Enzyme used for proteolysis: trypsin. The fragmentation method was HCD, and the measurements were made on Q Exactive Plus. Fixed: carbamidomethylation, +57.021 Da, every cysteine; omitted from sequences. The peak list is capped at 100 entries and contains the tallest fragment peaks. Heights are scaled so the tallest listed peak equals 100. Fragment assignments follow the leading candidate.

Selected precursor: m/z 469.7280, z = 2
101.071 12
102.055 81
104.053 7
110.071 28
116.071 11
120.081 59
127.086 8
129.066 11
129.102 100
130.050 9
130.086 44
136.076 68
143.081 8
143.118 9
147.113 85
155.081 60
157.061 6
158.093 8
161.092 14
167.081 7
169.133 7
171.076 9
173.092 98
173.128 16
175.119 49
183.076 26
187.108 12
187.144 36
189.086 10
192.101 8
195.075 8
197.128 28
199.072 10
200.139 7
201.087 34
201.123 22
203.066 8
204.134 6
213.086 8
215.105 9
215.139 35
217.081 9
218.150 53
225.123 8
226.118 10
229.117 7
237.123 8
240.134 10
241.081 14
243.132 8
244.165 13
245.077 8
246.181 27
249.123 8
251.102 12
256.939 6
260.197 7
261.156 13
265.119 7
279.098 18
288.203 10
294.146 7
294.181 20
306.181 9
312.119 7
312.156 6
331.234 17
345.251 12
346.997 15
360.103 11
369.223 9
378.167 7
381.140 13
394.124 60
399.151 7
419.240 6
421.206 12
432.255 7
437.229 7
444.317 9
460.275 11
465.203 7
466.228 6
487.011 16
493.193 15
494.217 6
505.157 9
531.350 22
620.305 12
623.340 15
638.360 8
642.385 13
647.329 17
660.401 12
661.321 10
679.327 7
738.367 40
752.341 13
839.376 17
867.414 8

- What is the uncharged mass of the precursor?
  937.441 Da, from (m/z − 1.00728) × 2.

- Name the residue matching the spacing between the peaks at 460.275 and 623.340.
  A gap of 163.065 fits tyrosine (Y), residue mass 163.063.

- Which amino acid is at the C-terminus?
  It is lysine (K).

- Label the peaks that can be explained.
  129.102 [y1-H2O+], 173.092 [a2+], 147.113 [y1+], 102.055 [imm. E], 136.076 [imm. Y], 394.124 [int. DYD], 130.086 [y1-NH3+], 738.367 [y6+], 201.087 [b2+], 246.181 [y2+], 183.076 [b2-H2O+], 493.193 [int. DYDV], 623.340 [y5+], 345.251 [y3+], 460.275 [y4+], 867.414 [y7+], 378.167 [int. YDV]

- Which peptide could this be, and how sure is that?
  AEDYDVVK (confidence 0.99)

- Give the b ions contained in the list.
  b2.

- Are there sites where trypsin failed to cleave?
  No.